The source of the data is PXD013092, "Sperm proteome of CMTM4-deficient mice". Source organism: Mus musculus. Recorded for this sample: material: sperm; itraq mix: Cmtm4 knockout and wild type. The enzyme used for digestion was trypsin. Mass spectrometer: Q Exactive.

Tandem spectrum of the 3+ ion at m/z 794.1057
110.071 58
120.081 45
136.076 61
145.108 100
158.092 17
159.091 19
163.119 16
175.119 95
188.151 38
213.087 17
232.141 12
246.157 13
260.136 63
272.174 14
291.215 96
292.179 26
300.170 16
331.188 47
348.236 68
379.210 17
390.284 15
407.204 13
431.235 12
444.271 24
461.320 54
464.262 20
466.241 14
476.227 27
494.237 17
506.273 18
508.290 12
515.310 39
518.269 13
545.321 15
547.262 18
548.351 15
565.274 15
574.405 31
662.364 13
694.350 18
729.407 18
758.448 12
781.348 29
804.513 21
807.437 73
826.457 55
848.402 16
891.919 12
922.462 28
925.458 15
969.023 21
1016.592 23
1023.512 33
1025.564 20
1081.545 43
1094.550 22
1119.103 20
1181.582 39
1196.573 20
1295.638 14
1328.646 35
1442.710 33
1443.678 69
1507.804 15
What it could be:
  (+144.10)-WLAVDHENVRPDMVLLGK(+144.10): high, 99%
Calculated mass: 2379.2977 Da | Mass error: -1.0 ppm | Intensity explained: 36% | Source protein: Ornithine aminotransferase, mitochondrial (Oat, P29758) | Taxon: Mus musculus | Observed mass: 2379.295 Da | Residues the ladder does not order: V4-D5, H6-R10, P11-D12, M13-V14
Peak identities: {"145.108": "tag ion", "291.215": "y1", "348.236": "y2", "110.071": "imm H", "826.457": "y13^2+", "461.320": "y3", "331.188": "b1", "515.310": "b3", "574.405": "y4", "444.271": "b2", "1016.592": "y8", "804.513": "y6", "969.023": "y16^2+", "1025.564": "y17^2+", "159.091": "imm W", "729.407": "b5"}